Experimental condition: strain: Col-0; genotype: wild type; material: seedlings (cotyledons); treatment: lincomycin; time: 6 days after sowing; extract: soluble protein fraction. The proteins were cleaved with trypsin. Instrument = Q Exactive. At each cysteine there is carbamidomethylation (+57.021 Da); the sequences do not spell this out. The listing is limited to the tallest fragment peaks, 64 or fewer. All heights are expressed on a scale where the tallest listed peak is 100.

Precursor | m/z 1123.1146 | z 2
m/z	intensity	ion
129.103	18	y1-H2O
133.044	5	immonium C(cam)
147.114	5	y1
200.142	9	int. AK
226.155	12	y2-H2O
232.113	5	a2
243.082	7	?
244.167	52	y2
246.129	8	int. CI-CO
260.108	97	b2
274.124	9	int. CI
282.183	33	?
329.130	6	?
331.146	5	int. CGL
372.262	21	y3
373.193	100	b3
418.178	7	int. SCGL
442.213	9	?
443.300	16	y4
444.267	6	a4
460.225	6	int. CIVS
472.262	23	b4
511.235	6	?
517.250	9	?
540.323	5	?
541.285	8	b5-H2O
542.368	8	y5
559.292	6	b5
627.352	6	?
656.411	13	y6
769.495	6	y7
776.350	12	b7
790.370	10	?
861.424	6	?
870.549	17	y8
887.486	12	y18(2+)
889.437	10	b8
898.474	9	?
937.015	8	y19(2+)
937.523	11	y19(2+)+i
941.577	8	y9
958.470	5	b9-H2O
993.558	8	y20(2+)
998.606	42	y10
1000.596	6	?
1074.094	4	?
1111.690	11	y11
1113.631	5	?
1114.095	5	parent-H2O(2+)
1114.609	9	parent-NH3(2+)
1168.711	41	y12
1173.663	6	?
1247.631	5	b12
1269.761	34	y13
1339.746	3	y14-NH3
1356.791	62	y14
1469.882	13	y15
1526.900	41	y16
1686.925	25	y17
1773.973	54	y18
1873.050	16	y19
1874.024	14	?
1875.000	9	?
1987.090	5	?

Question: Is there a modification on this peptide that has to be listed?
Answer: No, there is none to report.

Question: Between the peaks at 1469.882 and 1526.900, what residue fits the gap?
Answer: The gap amounts to 57.018; the matching residue is glycine (G) at residue mass 57.021.

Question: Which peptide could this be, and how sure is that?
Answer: VCIVSCGLSTGLGATLNVAKPK, probability 99%

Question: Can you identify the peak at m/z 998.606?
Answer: At m/z 998.606: y10, corresponding to the last 10 residues (GATLNVAKPK), charge 1+.

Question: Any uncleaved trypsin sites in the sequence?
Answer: No missed sites.

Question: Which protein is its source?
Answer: Alcohol dehydrogenase class-P (ADH1, P06525), residues 172 to 193 (not unique: other genes encoding it, 3).

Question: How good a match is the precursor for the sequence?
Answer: By calculation the m/z is 1123.1058, which means an error of +7.9 ppm.